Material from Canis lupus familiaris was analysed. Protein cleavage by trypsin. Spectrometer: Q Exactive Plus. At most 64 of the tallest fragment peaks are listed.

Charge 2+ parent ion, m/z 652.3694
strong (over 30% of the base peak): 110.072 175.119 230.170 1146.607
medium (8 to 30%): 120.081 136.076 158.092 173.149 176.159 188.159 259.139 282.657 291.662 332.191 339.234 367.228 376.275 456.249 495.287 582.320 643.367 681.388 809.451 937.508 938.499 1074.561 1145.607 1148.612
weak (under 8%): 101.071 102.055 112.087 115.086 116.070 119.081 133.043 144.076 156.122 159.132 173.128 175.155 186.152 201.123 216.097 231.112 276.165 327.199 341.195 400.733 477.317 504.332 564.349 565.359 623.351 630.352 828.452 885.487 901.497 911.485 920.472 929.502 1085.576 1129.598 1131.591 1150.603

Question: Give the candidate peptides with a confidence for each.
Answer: [TMT6plex]-HQSVFTVTR
ID confidence: firm, 99%
Other candidates: none

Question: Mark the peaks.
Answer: 175.119 is y1, 276.165 is y2, 623.351 is y5, 809.451 is y7, 937.508 is y8, 367.228 is b1, 495.287 is b2, 582.320 is b3, 681.388 is b4, 341.195 is b4++, 828.452 is b5, 929.502 is b6, 158.092 is y1-NH3, 259.139 is y2-NH3, 332.191 is b4-H2O++, 911.485 is b6-H2O, 456.249 is b6-H2O++, 339.234 is a1, 643.367 is p-H2O++, 173.128 is internal-TV-CO, 201.123 is internal-TV, 216.097 is internal-QS, 101.071 is Q immonium, 110.072 is H immonium, 112.087 is R-NH3 immonium, 120.081 is F immonium, 230.170 is tag ion